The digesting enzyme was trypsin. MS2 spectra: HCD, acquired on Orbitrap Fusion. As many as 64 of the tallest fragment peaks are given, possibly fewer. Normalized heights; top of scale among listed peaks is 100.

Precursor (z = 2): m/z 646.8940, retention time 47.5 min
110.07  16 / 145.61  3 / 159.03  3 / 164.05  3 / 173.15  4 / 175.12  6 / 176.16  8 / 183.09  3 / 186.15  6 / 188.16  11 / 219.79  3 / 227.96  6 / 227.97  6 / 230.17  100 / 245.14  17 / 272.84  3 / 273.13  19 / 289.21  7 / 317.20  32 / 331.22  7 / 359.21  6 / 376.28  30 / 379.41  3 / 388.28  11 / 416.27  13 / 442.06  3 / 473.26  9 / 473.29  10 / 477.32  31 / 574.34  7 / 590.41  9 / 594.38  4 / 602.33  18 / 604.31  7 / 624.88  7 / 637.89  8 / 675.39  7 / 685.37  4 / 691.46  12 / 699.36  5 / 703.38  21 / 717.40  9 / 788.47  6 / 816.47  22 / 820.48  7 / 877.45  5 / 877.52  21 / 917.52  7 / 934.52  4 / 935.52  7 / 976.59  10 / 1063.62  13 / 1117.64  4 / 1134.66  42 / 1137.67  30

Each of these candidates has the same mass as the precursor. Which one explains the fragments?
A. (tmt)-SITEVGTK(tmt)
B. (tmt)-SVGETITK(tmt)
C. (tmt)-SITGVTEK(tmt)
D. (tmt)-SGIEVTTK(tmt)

The answer is (tmt)-SVGETITK(tmt), option B. b and y ions that find a matching peak: 6 for A, 13 for B, 5 for C and 6 for D.

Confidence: confident, 99%
Interpreted peaks: {"y1": 376.28, "y2": 477.32, "y3": 590.41, "y4": 691.46, "y6": 877.52, "y7": 976.59, "b1": 317.20, "b2": 416.27, "b3": 473.29, "b4": 602.33, "b5": 703.38, "b6": 816.47, "b7": 917.52, "b5-H2O": 685.37, "a1": 289.21, "a2": 388.28, "a4": 574.34, "a5": 675.39, "a6": 788.47, "parent-H2O++": 637.89, "tag ion": 230.17}